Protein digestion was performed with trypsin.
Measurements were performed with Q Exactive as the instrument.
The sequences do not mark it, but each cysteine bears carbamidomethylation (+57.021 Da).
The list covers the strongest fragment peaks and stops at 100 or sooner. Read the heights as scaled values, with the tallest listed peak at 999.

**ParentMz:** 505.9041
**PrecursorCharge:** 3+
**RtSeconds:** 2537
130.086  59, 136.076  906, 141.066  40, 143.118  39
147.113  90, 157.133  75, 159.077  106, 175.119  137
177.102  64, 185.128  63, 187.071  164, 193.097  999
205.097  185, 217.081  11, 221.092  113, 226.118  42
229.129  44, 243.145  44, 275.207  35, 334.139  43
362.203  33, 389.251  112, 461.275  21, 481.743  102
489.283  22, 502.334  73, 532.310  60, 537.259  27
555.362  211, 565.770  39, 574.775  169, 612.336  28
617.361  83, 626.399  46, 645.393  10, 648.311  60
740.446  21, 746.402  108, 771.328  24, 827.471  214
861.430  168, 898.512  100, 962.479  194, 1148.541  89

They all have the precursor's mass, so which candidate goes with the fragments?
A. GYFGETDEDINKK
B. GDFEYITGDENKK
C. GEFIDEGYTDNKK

GYFGETDEDINKK (A). b and y ions matched in the spectrum: 13 for A, 3 for B and 5 for C.

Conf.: 0.99
Peak annotations:
193.097: a2+
136.076: imm Y
962.479: y8+
205.097: internal-FG
574.775: y10++
861.430: y7+
187.071: internal-GE
221.092: b2+
389.251: y3+
746.402: y6+
159.077: internal-GE-CO
481.743: y8++
147.113: y1+
1148.541: y10+
617.361: y5+
502.334: y4+
177.102: internal-FG-CO
648.311: y11++
130.086: y1-NH3+
243.145: internal-NK
334.139: internal-FGE
565.770: y10-H2O++
275.207: y2+
537.259: y9-H2O++
217.081: internal-TD